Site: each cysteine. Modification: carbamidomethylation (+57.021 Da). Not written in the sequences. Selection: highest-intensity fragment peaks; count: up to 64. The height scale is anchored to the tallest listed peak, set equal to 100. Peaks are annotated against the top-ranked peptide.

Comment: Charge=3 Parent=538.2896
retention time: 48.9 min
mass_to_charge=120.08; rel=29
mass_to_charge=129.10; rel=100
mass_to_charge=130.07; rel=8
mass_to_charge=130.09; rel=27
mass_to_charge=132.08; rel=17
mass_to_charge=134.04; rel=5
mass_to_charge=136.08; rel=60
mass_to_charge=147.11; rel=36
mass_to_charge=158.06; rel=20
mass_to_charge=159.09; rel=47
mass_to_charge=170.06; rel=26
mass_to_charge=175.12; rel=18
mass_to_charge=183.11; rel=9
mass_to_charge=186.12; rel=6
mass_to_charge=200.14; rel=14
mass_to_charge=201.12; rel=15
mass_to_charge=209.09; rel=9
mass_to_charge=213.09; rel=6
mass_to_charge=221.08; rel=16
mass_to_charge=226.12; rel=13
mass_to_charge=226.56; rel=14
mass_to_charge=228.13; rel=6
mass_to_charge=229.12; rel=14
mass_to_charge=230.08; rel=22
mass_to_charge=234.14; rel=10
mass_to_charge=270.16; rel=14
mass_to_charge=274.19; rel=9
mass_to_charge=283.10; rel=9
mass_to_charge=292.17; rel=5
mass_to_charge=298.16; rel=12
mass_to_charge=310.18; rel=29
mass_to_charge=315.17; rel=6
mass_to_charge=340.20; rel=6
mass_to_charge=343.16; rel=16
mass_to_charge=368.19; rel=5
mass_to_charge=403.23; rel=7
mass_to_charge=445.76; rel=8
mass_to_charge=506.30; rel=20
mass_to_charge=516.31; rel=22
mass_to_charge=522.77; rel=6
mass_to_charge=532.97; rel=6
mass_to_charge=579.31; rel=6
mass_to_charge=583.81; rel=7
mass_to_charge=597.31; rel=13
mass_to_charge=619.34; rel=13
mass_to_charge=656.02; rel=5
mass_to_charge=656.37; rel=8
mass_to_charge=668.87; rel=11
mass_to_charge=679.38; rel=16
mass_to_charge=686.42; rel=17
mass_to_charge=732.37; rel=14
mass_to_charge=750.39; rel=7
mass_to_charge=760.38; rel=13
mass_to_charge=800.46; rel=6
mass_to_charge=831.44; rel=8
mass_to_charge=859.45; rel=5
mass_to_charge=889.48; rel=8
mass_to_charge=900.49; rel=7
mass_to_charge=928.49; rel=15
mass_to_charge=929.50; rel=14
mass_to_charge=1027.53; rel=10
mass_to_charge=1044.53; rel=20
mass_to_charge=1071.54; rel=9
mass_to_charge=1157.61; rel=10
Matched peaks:
y(1)-H2O	129.10
y(1)-NH3	130.09
y(1)	147.11
a(2)	201.12
b(2)	229.12
y(2)	234.14
a(3)	315.17
internal-PNK	340.20
b(3)	343.16
y(9) 2+	522.77
y(10) 2+	579.31
y(6)	686.42
y(13) 2+	750.39
y(7)	800.46
y(8)	929.50
y(9)	1044.53
y(10)	1157.61
Assignment: IDNLLDENPNKLSK (0.99)
Modifications: none
Molecular formula: C69H117N19O25
Calculated monoisotopic mass: 1611.8468 Da
Cleavages seen: 10 of 13
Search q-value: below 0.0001
Source protein: ABC-type multidrug transport system, ATPase component (Ferpe_1610, H9UDS6)
Protein positions: 120-133

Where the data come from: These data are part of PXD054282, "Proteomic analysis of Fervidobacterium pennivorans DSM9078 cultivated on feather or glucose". The sample was taken from Fervidobacterium pennivorans DSM 9078. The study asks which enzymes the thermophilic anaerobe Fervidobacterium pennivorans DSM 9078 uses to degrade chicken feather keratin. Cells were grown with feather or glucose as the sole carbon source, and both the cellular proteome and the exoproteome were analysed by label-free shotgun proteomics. Proteins were extracted by bead-beating, briefly run into SDS-PAGE as a single band, alkylated and digested with trypsin. Peptides were analysed on an Orbitrap Exploris 480 in data-dependent mode and quantified by spectral counting. Conditions of this sample: strain: DSM 9078; genome: CP003260. Cleaved with trypsin. Acquisition instrument: Orbitrap Exploris 480.